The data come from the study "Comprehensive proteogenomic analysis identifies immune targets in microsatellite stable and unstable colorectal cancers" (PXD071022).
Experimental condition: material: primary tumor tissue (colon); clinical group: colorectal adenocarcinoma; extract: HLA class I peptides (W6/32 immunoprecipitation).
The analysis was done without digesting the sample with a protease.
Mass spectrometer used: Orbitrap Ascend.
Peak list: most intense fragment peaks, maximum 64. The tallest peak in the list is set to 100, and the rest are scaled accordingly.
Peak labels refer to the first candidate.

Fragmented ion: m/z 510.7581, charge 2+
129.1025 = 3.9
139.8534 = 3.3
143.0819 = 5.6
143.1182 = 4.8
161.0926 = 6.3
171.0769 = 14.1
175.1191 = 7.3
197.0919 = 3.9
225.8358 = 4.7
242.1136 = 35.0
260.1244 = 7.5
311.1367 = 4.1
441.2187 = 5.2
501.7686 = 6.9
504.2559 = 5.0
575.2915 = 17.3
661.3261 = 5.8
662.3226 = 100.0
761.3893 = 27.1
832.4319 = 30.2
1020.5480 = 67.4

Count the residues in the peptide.
10 residues in total.

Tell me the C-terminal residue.
Arginine [R].

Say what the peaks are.
161.0926 → a2+
171.0769 → b2-H2O+
175.1191 → y1+
242.1136 → b3-H2O+
260.1244 → b3+
504.2559 → y4+
575.2915 → y5+
662.3226 → y6+
761.3893 → y7+
832.4319 → y8+

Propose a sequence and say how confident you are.
STAVSAQNSR
Conf.: near certain, 99%

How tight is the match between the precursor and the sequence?
The deviation from the calculated m/z of 510.7571 is +2.0 ppm.

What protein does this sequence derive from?
Forkhead box protein O3 (FOXO3, O43524), residues 497 to 506.

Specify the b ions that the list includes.
b3.

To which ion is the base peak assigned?
m/z 662.3226: y6+, the last 6 residues (SAQNSR), charge 1+.